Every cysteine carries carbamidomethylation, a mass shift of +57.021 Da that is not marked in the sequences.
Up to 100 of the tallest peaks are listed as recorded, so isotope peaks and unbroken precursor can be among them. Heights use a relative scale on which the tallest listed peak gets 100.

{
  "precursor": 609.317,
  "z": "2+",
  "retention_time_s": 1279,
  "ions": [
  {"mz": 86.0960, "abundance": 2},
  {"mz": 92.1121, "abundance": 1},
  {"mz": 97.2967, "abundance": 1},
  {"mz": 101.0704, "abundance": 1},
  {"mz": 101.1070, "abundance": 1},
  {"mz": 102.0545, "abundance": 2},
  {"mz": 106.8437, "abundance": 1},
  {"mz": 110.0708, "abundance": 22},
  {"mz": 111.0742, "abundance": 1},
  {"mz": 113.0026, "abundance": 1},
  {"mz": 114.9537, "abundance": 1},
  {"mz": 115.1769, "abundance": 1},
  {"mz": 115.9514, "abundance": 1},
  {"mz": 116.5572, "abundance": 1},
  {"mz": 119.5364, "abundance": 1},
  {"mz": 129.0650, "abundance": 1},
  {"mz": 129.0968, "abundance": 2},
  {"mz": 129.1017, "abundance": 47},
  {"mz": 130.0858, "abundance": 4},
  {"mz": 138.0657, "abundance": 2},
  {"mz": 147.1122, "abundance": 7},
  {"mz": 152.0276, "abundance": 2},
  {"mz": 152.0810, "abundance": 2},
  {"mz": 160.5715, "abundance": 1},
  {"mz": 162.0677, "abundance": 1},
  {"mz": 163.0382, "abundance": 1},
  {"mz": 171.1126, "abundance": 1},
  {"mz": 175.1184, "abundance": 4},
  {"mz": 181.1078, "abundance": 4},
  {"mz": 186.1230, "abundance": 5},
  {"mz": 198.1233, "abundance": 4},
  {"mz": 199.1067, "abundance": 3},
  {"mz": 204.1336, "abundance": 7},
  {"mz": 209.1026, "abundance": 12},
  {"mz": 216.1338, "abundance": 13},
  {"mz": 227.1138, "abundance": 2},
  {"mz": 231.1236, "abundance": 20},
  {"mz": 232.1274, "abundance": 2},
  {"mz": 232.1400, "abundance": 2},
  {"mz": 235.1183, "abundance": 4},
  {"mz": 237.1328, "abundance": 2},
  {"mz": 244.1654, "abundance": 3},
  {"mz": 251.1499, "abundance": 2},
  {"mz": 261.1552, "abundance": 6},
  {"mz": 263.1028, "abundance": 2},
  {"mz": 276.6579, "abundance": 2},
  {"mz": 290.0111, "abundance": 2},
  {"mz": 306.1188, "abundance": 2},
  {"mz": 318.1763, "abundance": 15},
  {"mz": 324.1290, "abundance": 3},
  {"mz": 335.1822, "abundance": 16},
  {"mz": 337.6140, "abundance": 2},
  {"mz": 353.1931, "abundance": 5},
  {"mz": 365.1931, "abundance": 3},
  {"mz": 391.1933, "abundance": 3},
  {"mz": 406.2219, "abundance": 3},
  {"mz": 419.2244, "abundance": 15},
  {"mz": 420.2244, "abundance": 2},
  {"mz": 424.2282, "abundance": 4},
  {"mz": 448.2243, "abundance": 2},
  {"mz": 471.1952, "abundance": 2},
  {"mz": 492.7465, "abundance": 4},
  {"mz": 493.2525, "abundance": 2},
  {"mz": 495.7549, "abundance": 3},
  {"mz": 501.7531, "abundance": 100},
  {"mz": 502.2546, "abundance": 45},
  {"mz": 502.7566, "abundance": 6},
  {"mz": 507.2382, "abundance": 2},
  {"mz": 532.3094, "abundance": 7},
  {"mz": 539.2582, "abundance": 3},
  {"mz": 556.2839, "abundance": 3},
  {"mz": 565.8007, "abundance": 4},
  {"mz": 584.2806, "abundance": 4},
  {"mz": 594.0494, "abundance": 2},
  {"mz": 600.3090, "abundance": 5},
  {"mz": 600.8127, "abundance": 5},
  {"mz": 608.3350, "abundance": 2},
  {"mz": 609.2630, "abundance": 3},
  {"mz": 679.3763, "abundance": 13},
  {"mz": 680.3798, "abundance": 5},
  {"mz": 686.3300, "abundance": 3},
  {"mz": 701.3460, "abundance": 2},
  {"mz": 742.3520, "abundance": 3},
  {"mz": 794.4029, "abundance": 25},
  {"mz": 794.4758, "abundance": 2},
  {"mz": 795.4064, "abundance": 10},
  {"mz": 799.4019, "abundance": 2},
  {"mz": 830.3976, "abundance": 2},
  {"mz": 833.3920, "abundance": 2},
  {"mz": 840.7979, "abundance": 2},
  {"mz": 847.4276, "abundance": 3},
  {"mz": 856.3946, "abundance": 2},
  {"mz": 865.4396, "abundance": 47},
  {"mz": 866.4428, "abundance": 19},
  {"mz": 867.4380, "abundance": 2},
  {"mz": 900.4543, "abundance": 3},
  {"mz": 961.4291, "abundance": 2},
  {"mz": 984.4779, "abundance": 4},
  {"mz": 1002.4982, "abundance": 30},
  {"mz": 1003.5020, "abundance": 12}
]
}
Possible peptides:
- SKHADFLTGGGK 99%
Mods: none; Matched intensity: 81%; Cleavages seen: 11 of 11; Residues whose order the peaks leave open: none
Peaks accounted for:
y1: 147.11
y2: 204.13
y3: 261.16
y4: 318.18
y5: 419.22
y6: 532.31
y7: 679.38
y8: 794.40
y9: 865.44
y10: 1002.50
y10^2: 501.75
y11^2: 565.80
b2: 216.13
b3: 353.19
b4: 424.23
b5: 539.26
b6: 686.33
b7: 799.40
b8: 900.45
y1-H2O: 129.10
y1-NH3: 130.09
y2-H2O: 186.12
y9-H2O: 847.43
y10-H2O^2: 492.75
b2-H2O: 198.12
b2-NH3: 199.11
b3-H2O: 335.18
b4-H2O: 406.22
precursor-H2O^2: 600.31
internal-HA-CO: 181.11
internal-HA: 209.10
internal-DF: 263.10
internal-HAD: 324.13
internal-HADF: 471.20
imm(L/I): 86.10
imm(K): 101.11
imm(H): 110.07
imm(H) M+1: 111.07
y5 M+1: 420.22
y10-H2O^2 M+1: 493.25
y10^2 M+1: 502.25
y10^2 M+2: 502.76
precursor-H2O^2 M+1: 600.81
y7 M+1: 680.38
y8 M+1: 795.41
y9 M+1: 866.44
y10 M+1: 1003.50

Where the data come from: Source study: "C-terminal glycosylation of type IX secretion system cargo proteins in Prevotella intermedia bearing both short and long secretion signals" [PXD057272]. Sample: Prevotella intermedia ATCC 25611 = DSM 20706. Sample conditions: strain: ATCC 25611; medium: brain-heart infusion and tryptic soy broth with hemin, vitamin K and cysteine; time: 24 h growth. Peptides were produced with trypsin as the protease. Instrument | Orbitrap Fusion Lumos.